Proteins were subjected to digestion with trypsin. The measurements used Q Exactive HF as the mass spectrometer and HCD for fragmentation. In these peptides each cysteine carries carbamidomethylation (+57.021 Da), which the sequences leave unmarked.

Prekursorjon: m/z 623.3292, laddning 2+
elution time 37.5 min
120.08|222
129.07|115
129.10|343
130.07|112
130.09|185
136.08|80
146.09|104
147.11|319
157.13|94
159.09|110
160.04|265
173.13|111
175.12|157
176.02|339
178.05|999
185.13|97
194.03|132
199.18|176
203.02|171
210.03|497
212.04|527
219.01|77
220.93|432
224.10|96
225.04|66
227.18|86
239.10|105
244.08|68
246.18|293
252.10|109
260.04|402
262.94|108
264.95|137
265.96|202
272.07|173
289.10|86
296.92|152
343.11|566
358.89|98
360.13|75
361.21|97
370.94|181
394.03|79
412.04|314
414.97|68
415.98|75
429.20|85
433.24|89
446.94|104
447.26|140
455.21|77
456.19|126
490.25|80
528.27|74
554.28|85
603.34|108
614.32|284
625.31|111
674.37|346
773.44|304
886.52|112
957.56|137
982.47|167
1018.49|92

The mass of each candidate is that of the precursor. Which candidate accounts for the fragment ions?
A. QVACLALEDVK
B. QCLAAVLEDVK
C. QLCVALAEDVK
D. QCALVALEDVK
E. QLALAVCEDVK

Best fit: D

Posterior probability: 0.99
Assignments: y(1)-H2O at 129.10; y(1)-NH3 at 130.09; y(1) at 147.11; y(2) at 246.18; b(2)-NH3 at 272.07; b(2) at 289.10; b(3)-NH3 at 343.11; b(3) at 360.13; y(3) at 361.21; int ALED at 429.20; b(4)-H2O at 455.21; b(4)-NH3 at 456.19; y(4) at 490.25; b(5)-H2O at 554.28; y(5) at 603.34; parent-H2O++ at 614.32; b(6)-H2O at 625.31; y(6) at 674.37; y(7) at 773.44; y(8) at 886.52; y(9) at 957.56; b(9)-H2O at 982.47